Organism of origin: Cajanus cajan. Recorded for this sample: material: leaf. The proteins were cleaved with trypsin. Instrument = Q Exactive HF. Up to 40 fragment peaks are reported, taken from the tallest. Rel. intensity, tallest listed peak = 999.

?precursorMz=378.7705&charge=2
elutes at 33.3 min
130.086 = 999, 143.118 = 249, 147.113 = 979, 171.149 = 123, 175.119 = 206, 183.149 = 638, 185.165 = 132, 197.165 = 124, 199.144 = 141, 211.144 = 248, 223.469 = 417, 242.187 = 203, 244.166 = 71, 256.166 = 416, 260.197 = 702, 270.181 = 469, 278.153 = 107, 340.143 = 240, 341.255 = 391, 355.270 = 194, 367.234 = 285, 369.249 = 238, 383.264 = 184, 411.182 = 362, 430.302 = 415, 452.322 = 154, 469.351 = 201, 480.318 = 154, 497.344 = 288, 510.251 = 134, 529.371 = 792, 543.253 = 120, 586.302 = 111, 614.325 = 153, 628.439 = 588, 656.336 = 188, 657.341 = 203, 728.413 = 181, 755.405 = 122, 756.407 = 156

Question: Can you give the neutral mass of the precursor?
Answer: Result 755.526 Da; calc: (m/z − 1.00728) × 2.

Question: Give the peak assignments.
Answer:
y1 +K: 147.113
y2 +I: 260.197
y4 +GI: 430.302
y5 +V: 529.371
y6 +V: 628.439
b5: 497.344
y1-NH3: 130.086
y2-H2O: 242.187
y3-H2O: 355.270
b2-NH3: 211.144
b4-NH3: 367.234
b5-NH3: 480.318
a5: 469.351
internal-VV-CO: 171.149
internal-VV: 199.144
internal-VVG: 256.166
internal-VGI: 270.181
internal-VVGI: 369.249
internal-VGII: 383.264

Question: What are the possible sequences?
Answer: KVVGIIK
Confidence: almost certain, 99%

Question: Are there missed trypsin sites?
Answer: 1, C-terminal to K1.

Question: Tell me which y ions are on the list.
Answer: y1, y2, y4, y5 and y6.

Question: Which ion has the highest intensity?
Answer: For m/z 130.086, the assignment is y1-NH3: the last residue (K), charge 1+ after loss of ammonia.

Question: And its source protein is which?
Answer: Large ribosomal subunit protein uL11c (KK1_007439, A0A151U660), residues 67 to 73.